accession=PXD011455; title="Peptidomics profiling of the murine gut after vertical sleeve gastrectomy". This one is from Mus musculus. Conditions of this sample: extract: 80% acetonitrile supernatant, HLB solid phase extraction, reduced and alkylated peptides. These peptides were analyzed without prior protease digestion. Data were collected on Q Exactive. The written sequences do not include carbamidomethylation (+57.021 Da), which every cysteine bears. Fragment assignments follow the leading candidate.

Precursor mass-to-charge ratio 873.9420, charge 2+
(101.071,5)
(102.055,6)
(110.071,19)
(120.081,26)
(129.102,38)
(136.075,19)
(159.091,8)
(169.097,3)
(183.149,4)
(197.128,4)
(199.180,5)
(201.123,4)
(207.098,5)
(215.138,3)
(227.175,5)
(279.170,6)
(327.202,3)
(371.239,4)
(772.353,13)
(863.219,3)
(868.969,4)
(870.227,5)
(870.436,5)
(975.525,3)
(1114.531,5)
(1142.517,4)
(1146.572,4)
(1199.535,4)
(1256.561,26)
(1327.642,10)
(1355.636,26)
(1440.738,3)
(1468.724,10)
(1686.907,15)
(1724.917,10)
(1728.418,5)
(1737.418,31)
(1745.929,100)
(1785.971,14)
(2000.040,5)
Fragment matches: y(2) +LF = 279.170; y(9) = 975.525; b(7) = 772.353; b(10) +PCI = 1142.517; b(11) +G = 1199.535; b(12) +G = 1256.561; b(13) +V = 1355.636; b(14) +I = 1468.724; a(10) = 1114.531; a(13) = 1327.642; internal IGGV = 327.202; immonium F = 120.081
First choice: TADDRVNPCIGGVILF (high, 90%)
Formula: C76H123N21O24S; Monoisotopic mass: 1745.8771 Da; Error: -4.4 ppm; Share of listed intensity explained: 29%; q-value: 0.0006; Order not fixed by the main ion series: T1-N7, P8-I10, L15-F16